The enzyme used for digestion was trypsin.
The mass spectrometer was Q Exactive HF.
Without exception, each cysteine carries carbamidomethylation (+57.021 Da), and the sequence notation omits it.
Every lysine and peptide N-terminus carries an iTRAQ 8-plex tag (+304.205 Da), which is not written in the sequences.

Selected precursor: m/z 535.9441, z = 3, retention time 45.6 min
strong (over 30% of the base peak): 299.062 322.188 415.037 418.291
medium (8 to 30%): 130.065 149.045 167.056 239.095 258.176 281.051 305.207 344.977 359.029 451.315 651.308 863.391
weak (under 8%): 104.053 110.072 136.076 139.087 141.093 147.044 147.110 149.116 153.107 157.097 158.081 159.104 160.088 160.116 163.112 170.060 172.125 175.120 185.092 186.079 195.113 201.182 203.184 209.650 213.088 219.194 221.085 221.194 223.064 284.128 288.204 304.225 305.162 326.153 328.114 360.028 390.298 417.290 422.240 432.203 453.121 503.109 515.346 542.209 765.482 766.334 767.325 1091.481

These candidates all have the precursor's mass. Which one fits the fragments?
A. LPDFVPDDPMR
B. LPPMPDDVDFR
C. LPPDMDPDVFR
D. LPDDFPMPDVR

The answer is B. Count of matched b and y ions: 4 for A, 10 for B, 5 for C and 5 for D.

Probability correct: 99%
What each peak is:
ion	m/z
y1 +R	175.120
y2 +F	322.188
y5 +DVD	651.308
y5++	326.153
y6 +D	766.334
y7 +P	863.391
y7++	432.203
y9 +PM	1091.481
b1 +L	418.291
b2 +P	515.346
y2-NH3	305.162
a1	390.298
internal PDD	328.114
internal PDDVD	542.209
M immonium	104.053